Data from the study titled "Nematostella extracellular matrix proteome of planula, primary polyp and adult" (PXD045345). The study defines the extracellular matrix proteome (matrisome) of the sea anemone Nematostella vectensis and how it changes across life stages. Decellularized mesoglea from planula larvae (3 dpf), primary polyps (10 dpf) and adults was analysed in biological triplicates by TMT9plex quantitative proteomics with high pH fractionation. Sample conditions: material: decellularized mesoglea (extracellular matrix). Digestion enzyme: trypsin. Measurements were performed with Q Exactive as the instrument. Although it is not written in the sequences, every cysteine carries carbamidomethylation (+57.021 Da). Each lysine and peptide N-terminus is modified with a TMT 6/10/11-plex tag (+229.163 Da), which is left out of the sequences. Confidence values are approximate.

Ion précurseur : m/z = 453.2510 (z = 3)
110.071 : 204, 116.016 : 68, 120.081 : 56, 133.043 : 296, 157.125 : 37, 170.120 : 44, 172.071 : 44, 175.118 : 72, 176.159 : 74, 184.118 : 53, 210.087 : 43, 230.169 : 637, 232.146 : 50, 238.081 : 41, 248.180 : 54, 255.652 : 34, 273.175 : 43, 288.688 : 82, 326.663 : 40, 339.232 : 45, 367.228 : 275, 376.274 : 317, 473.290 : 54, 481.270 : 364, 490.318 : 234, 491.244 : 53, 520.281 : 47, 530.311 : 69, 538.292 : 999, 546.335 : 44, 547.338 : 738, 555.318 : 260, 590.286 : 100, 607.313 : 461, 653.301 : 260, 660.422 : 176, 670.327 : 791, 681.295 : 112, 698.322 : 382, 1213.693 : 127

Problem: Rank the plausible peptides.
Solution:
1. HNGCLGNK	0.99

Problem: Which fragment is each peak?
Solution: 376.274 (y1) | 490.318 (y2) | 547.338 (y3) | 660.422 (y4) | 367.228 (b1) | 184.118 (b1^2) | 481.270 (b2) | 538.292 (b3) | 698.322 (b4) | 473.290 (y2-NH3) | 530.311 (y3-NH3) | 520.281 (b3-H2O) | 681.295 (b4-NH3) | 339.232 (a1) | 670.327 (a4) | 172.071 (int. NG) | 110.071 (immonium H) | 133.043 (immonium C(cam)) | 230.169 (intact tag)

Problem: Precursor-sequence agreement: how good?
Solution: Using the theoretical m/z of 453.2519, one obtains an error of -1.9 ppm.

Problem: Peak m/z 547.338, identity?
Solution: Identity of m/z 547.338: y3 - the last 3 residues (GNK), charge 1+.

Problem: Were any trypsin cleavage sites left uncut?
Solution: No missed cleavages.

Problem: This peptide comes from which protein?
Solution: Mannose-6-phosphate isomerase (NEMVEDRAFT_v1g169651, A7SEE9), residues 26 to 33.